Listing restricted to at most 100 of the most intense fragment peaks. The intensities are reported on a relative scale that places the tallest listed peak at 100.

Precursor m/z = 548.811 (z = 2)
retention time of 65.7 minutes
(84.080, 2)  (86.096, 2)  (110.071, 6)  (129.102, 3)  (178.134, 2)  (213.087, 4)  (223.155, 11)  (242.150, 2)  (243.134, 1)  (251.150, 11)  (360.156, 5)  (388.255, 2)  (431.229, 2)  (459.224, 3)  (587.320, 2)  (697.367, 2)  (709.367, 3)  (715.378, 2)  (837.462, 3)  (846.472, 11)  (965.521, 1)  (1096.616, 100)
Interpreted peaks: y3 at 388.255 | y7 at 846.472 | b2 at 251.150 | b6 at 709.367 | b7 at 837.462 | b8 at 965.521 | y2-H2O at 242.150 | y2-NH3 at 243.134 | a2 at 223.155 | p at 1096.616 | int(PDF) at 360.156 | int(PDFV) at 459.224 | int(PDFVK) at 587.320 | int(PDFVKQ) at 715.378 | imm. K-NH3 at 84.080 | imm. L/I at 86.096 | imm. H at 110.071
Candidate sequences:
1) HLPDFVKQL: firm
Calculated mass: 1095.6077 Da
Bond coverage: 4 of 8
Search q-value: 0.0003
Protein's organism: Homo sapiens
Order not fixed by the main ion series: H1-L2, P3-V6

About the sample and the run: Species sampled: Homo sapiens. The sample: run type: fraction series; strain: SK-N-MC expressing HLA-A*02:01; material: cells; health: Ewing sarcoma; treatment: untreated; extract: HLA class I peptides (bb7.2 immunoprecipitation); fraction: 5. Was there a digestion step? No, the peptides were measured without protease treatment. Instrument used: Orbitrap Fusion.